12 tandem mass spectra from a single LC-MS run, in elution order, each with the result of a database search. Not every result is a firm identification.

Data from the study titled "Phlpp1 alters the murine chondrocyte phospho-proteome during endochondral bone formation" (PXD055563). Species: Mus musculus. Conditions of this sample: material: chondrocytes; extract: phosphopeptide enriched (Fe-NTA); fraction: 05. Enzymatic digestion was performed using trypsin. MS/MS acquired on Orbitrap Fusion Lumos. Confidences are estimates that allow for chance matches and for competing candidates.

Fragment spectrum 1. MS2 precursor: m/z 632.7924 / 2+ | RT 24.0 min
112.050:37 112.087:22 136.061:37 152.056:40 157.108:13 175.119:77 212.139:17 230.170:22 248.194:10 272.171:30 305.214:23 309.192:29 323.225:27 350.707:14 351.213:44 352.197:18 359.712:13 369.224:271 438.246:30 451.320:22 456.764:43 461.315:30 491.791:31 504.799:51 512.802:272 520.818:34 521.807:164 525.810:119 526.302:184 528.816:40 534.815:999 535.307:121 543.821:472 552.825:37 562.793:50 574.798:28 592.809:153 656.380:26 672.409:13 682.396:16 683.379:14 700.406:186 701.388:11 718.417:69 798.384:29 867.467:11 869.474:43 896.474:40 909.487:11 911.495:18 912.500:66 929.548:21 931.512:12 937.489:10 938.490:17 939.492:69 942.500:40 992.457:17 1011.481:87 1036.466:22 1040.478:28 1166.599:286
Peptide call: (tmtpro)-RTS(ph)S(ph)PPR
Chance of being right: 0.60
Other contenders: (tmtpro)-RT(ph)SS(ph)PPR, probability 0.30
Fragment matches for the leading candidate: imm. R-17 at 112.087 | y1-18 at 157.108 | y1 at 175.119 | y2 at 272.171 | cleaved tag at 305.214 | y3-18 at 351.213 | y3-17 at 352.197 | y3 at 369.224 | y4-98 at 438.246 | b1 at 461.315 | b4-98 at 798.384

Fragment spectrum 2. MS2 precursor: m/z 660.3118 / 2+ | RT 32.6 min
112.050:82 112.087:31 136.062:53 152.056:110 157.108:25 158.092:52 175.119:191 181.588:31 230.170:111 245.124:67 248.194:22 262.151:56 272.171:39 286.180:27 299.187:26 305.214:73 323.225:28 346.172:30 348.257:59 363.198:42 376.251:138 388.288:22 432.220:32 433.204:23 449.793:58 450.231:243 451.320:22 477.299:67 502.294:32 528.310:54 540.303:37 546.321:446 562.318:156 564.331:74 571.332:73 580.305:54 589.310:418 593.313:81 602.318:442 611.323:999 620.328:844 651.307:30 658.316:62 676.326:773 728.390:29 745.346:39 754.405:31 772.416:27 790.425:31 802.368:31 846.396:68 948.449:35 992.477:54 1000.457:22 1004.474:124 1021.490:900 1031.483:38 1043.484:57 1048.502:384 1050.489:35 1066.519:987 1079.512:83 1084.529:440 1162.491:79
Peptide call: (tmtpro)-ATS(ph)PESTSR
Chance of being right: 0.99
Fragment matches: imm. R-17 at 112.087 | y1-18 at 157.108 | y1-17 at 158.092 | y1 at 175.119 | y2-17 at 245.124 | y2 at 262.151 | cleaved tag at 305.214 | y3-17 at 346.172 | a1 at 348.257 | y3 at 363.198 | b1 at 376.251 | y4-18 at 432.220 | y4-17 at 433.204 | y4 at 450.231 | b2 at 477.299 | b3-98 at 546.321 | parent-98^2 at 611.323 | parent-18^2 at 651.307 | y6-18 at 658.316 | y6 at 676.326 | y7-98 at 745.346 | b5-98 at 772.416 | y8-98 at 846.396

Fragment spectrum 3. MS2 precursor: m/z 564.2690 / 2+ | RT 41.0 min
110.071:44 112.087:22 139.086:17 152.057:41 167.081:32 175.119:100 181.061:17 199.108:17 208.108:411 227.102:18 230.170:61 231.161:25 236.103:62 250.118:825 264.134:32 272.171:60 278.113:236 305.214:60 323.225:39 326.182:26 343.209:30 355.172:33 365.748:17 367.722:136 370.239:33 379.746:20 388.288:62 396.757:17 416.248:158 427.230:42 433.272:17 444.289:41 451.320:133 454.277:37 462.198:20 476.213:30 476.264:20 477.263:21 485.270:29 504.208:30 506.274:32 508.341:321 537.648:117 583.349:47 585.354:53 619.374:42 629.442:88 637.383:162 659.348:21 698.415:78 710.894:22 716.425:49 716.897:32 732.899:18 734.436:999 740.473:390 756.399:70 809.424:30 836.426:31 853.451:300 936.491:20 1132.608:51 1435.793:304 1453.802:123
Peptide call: (ac)-SS(ph)PPEGK(tmtpro)
Chance of being right: 0.85
Other contenders: (ac)-S(ph)SPPEGK(tmtpro), probability 0.10
Fragment matches for the leading candidate: cleaved tag at 305.214 | y4^2 at 367.722 | y5^2 at 416.248 | y1 at 451.320 | y2 at 508.341 | y3-18 at 619.374 | y3 at 637.383 | y4-18 at 716.425 | y4 at 734.436

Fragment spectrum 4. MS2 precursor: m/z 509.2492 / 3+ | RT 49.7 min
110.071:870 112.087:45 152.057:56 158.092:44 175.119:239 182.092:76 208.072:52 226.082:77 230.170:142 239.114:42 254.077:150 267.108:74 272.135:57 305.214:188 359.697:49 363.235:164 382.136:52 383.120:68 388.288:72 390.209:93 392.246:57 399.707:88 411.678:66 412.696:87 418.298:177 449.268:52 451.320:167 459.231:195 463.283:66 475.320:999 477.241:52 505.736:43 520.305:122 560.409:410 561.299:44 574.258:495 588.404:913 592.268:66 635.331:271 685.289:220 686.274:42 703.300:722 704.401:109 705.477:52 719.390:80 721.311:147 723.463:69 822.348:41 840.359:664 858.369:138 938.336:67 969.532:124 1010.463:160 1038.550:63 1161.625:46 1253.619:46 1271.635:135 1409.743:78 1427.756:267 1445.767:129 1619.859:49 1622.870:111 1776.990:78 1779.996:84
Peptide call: (tmtpro)-LGIHEDS(ph)TNR
Chance of being right: 0.98
Fragment matches: imm. H at 110.071 | imm. R-17 at 112.087 | y1-17 at 158.092 | y1 at 175.119 | int. HE-28 at 239.114 | int. HE at 267.108 | y2-17 at 272.135 | cleaved tag at 305.214 | b4^2 at 363.235 | int. HED at 382.136 | y3 at 390.209 | b1 at 418.298 | y4-98 at 459.231 | b2 at 475.320 | y9-98^2 at 505.736 | a3 at 560.409 | y5-98 at 574.258 | b3 at 588.404 | y6-98 at 703.300 | y7-98 at 840.359 | y7 at 938.336 | b6 at 969.532 | y9-98 at 1010.463 | b7-98 at 1038.550

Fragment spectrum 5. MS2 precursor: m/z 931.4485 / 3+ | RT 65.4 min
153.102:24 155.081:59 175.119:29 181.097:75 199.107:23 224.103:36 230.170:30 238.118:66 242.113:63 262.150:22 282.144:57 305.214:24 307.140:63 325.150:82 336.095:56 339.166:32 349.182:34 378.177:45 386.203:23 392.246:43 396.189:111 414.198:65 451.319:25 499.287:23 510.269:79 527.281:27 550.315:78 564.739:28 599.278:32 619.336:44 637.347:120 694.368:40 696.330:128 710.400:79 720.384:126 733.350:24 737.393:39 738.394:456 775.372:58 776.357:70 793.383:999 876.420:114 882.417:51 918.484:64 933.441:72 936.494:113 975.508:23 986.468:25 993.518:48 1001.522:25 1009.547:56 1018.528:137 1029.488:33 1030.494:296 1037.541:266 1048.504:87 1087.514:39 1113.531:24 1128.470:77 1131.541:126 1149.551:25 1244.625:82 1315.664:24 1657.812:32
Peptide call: (tmtpro)-SGTSTPTTPGSTAITPGT(ph)PPSYSSR
Chance of being right: 0.99
Fragment matches: int. PG at 155.081 | y1 at 175.119 | int. TP-18 at 181.097 | int. TP at 199.107 | int. PGS-18 at 224.103 | int. PGS at 242.113 | y2 at 262.150 | int. PPS at 282.144 | cleaved tag at 305.214 | int. PGT(ph) at 336.095 | y3 at 349.182 | b1 at 392.246 | int. PGSTA at 414.198 | int. PGSTAI at 527.281 | b3 at 550.315 | y10^2 at 564.739 | y5 at 599.278 | b4-18 at 619.336 | b4 at 637.347 | y6 at 696.330 | a5 at 710.400 | b5-18 at 720.384 | b5 at 738.394 | y7-18 at 775.372 | y7-17 at 776.357 | y7 at 793.383 | y8-98 at 876.420 | b7-18 at 918.484 | y9-98 at 933.441 | b7 at 936.494 | a8 at 1009.547 | y10-98 at 1030.494 | b8 at 1037.541 | y10 at 1128.470 | y11-98 at 1131.541 | y12-98 at 1244.625 | y13-98 at 1315.664 | y17-98 at 1657.812

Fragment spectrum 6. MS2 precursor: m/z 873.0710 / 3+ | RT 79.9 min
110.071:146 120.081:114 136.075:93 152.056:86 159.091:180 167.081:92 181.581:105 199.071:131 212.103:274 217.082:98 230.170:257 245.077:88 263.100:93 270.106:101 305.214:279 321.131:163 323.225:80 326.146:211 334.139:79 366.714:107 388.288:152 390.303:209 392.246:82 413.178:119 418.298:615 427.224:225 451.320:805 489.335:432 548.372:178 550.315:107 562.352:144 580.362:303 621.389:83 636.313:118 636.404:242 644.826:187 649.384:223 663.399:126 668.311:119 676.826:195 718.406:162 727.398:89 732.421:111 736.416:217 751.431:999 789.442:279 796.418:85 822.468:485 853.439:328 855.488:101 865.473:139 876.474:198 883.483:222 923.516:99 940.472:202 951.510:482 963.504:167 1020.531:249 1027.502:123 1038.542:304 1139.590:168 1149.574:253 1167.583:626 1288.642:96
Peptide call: (tmtpro)-IAFDAESEPNNSSGS(ph)M(ox)EK(tmtpro)
Chance of being right: 0.98
Fragment matches: imm. F at 120.081 | int. ES-18 at 199.071 | int. PN at 212.103 | int. ES at 217.082 | cleaved tag at 305.214 | int. PNN at 326.146 | int. AFD at 334.139 | a1 at 390.303 | int. PNNS at 413.178 | b1 at 418.298 | y5-98^2 at 427.224 | y1 at 451.320 | b2 at 489.335 | y2-18 at 562.352 | y2 at 580.362 | b3 at 636.404 | y3-64 at 663.399 | y10-98^2 at 676.826 | y3 at 727.398 | b4 at 751.431 | y4-98 at 796.418 | b5 at 822.468 | y5-98 at 853.439 | a6 at 923.516 | y6-98 at 940.472 | b6 at 951.510 | b7-18 at 1020.531 | y7-98 at 1027.502 | b7 at 1038.542 | a8 at 1139.590 | b8-18 at 1149.574 | b8 at 1167.583

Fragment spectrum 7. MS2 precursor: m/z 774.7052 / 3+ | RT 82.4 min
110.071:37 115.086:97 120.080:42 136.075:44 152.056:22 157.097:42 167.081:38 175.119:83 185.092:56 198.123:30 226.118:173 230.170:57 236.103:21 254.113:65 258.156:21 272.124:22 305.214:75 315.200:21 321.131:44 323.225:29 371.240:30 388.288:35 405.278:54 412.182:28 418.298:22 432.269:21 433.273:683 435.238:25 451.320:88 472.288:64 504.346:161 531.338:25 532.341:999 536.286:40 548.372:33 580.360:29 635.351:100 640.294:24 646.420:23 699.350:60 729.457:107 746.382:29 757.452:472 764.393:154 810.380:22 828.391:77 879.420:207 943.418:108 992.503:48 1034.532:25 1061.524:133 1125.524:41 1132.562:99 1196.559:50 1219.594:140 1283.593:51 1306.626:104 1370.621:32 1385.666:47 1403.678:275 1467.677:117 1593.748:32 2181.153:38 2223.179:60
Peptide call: (tmtpro)-QVPQPSSAS(ph)LDEYTLM(ox)R
Chance of being right: 0.90
Other contenders: (tmtpro)-QVPQPSS(ph)ASLDEYTLM(ox)R, probability 0.05
Fragment matches for the leading candidate: imm. Y at 136.075 | int. PS-28 at 157.097 | int. PS-18 at 167.081 | y1 at 175.119 | int. PS at 185.092 | int. PQ-28 at 198.123 | int. PQ at 226.118 | int. PSS-18 at 254.113 | y2-64 at 258.156 | int. PSS at 272.124 | cleaved tag at 305.214 | y3-64 at 371.240 | a1 at 405.278 | b1 at 433.273 | y3 at 435.238 | y4-64 at 472.288 | a2 at 504.346 | b2 at 532.341 | y4 at 536.286 | y5-64 at 635.351 | y5 at 699.350 | a4 at 729.457 | b4 at 757.452 | y6-64 at 764.393 | y6-18 at 810.380 | y6 at 828.391 | y7-64 at 879.420 | y7 at 943.418 | y8-64 at 992.503 | y9-98 at 1125.524 | y10-98 at 1196.559 | y11-98 at 1283.593 | y12-98 at 1370.621 | y13-98 at 1467.677

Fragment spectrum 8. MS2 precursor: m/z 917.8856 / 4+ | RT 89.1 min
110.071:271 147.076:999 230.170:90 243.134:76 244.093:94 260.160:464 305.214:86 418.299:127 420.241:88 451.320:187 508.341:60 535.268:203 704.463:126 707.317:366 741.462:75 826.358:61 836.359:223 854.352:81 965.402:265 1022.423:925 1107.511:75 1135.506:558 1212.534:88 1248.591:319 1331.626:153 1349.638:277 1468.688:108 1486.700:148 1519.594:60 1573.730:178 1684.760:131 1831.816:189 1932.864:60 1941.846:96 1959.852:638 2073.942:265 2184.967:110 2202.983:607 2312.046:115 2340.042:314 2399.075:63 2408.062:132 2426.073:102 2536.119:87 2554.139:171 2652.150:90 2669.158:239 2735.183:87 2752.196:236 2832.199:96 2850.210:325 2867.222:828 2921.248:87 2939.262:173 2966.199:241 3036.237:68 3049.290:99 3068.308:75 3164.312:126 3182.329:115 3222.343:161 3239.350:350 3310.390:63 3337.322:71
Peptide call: (tmtpro)-DDGDEEGLLTHSEEELEHS(ph)QDTDAEDGALQ
Chance of being right: 0.75
Other contenders: (tmtpro)-DDGDEEGLLTHSEEELEHSQDT(ph)DAEDGALQ, probability 0.25
Fragment matches for the leading candidate: imm. H at 110.071 | y1 at 147.076 | y2-17 at 243.134 | int. QD at 244.093 | y2 at 260.160 | cleaved tag at 305.214 | b1 at 420.241 | b2 at 535.268 | b4 at 707.317 | b5 at 836.359 | b6 at 965.402 | b7 at 1022.423 | a8 at 1107.511 | b8 at 1135.506 | b9 at 1248.591 | b10-18 at 1331.626 | b10 at 1349.638 | b11-18 at 1468.688 | b11 at 1486.700 | b12 at 1573.730 | b13-18 at 1684.760 | b14 at 1831.816 | b16 at 2073.942 | b17-18 at 2184.967 | b17 at 2202.983 | a18 at 2312.046 | b18 at 2340.042 | b21-98 at 2652.150 | y25-98 at 2735.183 | b24-98 at 2939.262 | b23 at 2966.199 | b25-98 at 3068.308

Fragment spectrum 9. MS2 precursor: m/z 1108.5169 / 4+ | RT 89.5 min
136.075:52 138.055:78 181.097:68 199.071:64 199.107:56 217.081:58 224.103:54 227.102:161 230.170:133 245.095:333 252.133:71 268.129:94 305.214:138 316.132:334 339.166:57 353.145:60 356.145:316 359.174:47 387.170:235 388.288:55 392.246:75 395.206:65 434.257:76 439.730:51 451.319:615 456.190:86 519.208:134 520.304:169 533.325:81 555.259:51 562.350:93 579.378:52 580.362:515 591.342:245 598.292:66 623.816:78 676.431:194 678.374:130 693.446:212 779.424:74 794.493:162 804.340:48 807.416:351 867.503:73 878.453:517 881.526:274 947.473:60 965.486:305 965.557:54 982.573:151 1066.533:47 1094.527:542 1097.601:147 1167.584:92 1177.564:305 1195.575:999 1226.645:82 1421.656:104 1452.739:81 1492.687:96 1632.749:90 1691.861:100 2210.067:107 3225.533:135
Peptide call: (tmtpro)-SQASEASETPM(ox)AASVAPSTPEEYLS(ph)GPEEDTSTLEK(tmtpro)
Chance of being right: 0.70
Other contenders: (tmtpro)-SQASEASETPM(ox)AASVAPST(ph)PEEYLSGPEEDTSTLEK(tmtpro), probability 0.10; (tmtpro)-SQASEASETPM(ox)AAS(ph)VAPSTPEEYLSGPEEDTSTLEK(tmtpro), probability 0.10; (tmtpro)-SQASEASETPM(ox)AASVAPS(ph)TPEEYLSGPEEDTSTLEK(tmtpro), probability 0.05
Fragment matches for the leading candidate: imm. Y at 136.075 | int. TP-18 at 181.097 | int. SE-18 at 199.071 | int. TP at 199.107 | int. SE at 217.081 | int. PE at 227.102 | int. PM(ox) at 245.095 | cleaved tag at 305.214 | int. PM(ox)A at 316.132 | int. PEE at 356.145 | int. PM(ox)AA at 387.170 | b1 at 392.246 | y1 at 451.319 | int. PEEY at 519.208 | b2 at 520.304 | y2-18 at 562.350 | y2 at 580.362 | b3 at 591.342 | b4 at 678.374 | y3 at 693.446 | a5 at 779.424 | y4 at 794.493 | b5 at 807.416 | b6 at 878.453 | y5 at 881.526 | b7-18 at 947.473 | b7 at 965.486 | y6 at 982.573 | a8 at 1066.533 | b8 at 1094.527 | y7 at 1097.601 | a9 at 1167.584 | b9-18 at 1177.564 | b9 at 1195.575 | y8 at 1226.645 | b11-18 at 1421.656 | y10 at 1452.739 | b12-18 at 1492.687 | y13-98 at 1691.861 | y17-98 at 2210.067

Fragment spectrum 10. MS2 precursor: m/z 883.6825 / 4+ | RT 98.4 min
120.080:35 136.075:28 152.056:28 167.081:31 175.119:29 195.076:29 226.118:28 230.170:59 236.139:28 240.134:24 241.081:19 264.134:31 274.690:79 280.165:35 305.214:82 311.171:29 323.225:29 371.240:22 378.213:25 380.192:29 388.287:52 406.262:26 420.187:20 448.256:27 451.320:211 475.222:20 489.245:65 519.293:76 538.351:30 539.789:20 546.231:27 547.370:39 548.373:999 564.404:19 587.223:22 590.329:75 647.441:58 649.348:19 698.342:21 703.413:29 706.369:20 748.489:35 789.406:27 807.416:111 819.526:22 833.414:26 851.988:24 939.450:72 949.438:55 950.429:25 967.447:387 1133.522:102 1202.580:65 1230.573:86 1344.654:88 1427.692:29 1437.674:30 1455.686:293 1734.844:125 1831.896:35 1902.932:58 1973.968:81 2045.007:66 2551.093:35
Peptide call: (tmtpro)-TENGTC(cam)PS(ph)PPQPLS(ph)PAAALGSGSAATVPK(tmtpro)
Chance of being right: 0.55
Other contenders: (tmtpro)-TENGTC(cam)PS(ph)PPQPLSPAAALGS(ph)GSAATVPK(tmtpro), probability 0.20; (tmtpro)-TENGTC(cam)PS(ph)PPQPLSPAAALGSGS(ph)AATVPK(tmtpro), probability 0.15
Fragment matches for the leading candidate: int. PQ at 226.118 | int. PAA at 240.134 | y2^2 at 274.690 | cleaved tag at 305.214 | int. PAAA at 311.171 | b1 at 406.262 | y1 at 451.320 | int. PLS(ph)PA at 546.231 | y2 at 548.373 | int. PS(ph)PPQ at 587.223 | y3 at 647.441 | b3 at 649.348 | b4 at 706.369 | y4 at 748.489 | b5-18 at 789.406 | b5 at 807.416 | y5 at 819.526 | a6 at 939.450 | b6-18 at 949.438 | b6-17 at 950.429 | b6 at 967.447 | b8-98 at 1133.522 | b9-98 at 1230.573 | b11-98 at 1455.686

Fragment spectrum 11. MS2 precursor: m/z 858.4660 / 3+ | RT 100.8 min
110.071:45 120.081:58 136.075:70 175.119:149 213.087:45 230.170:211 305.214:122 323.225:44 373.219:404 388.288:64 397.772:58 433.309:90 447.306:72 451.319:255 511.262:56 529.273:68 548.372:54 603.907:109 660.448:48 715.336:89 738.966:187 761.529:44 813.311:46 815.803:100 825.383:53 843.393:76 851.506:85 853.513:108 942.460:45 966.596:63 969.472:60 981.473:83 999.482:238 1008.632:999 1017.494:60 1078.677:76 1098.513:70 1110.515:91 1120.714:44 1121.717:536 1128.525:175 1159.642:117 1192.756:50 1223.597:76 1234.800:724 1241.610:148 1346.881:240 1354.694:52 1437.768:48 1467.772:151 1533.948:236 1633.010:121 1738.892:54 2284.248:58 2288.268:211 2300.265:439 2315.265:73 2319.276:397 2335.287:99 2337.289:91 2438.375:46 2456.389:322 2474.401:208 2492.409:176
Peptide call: (tmtpro)-K(tmtpro)GVDLLLEGVQGESS(ph)PTR
Chance of being right: 0.90
Other contenders: (tmtpro)-K(tmtpro)GVDLLLEGVQGES(ph)SPTR, probability 0.10
Fragment matches for the leading candidate: y1 at 175.119 | cleaved tag at 305.214 | y3 at 373.219 | b2^2 at 397.772 | b3^2 at 447.306 | y5-98 at 529.273 | y7-98 at 715.336 | b8^2 at 738.966 | y7 at 813.311 | y8-98 at 843.393 | y9-98 at 942.460 | y10-98 at 999.482 | b4 at 1008.632 | b5 at 1121.717 | y11-98 at 1128.525 | b6 at 1234.800 | y12-98 at 1241.610 | y13-98 at 1354.694 | y14-98 at 1467.772 | b9 at 1533.948 | b10 at 1633.010 | y17-98 at 1738.892

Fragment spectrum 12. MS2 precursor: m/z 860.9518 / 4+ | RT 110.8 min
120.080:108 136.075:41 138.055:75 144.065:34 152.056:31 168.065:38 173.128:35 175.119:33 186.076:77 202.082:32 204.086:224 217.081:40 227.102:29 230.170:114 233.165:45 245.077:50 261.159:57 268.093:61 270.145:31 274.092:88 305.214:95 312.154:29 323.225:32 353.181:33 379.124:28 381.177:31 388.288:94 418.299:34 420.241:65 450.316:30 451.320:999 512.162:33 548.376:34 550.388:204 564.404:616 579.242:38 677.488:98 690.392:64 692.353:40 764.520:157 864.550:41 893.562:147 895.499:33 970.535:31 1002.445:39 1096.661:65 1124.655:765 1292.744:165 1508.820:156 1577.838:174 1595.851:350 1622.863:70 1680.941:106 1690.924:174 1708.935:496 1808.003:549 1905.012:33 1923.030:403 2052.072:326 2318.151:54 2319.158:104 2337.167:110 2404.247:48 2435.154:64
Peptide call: (tmtpro)-DSGQK(tmtpro)PASESLVDETS(ph)DIESLLK(tmtpro)
Chance of being right: 0.75
Other contenders: (tmtpro)-DSGQK(tmtpro)PASESLVDET(ph)SDIESLLK(tmtpro), probability 0.20
Fragment matches for the leading candidate: int. SE at 217.081 | int. DE at 245.077 | cleaved tag at 305.214 | b1 at 420.241 | y1 at 451.320 | y2 at 564.404 | y3 at 677.488 | b8^2 at 690.392 | b4 at 692.353 | y4 at 764.520 | y5 at 893.562 | b12-18^2 at 895.499 | a5 at 1096.661 | b5 at 1124.655 | b7 at 1292.744 | b9 at 1508.820 | b10-18 at 1577.838 | b10 at 1595.851 | a11 at 1680.941 | b11-18 at 1690.924 | b11 at 1708.935 | b12 at 1808.003 | b13-18 at 1905.012 | b13 at 1923.030 | b14 at 2052.072 | b17-98 at 2337.167 | b17 at 2435.154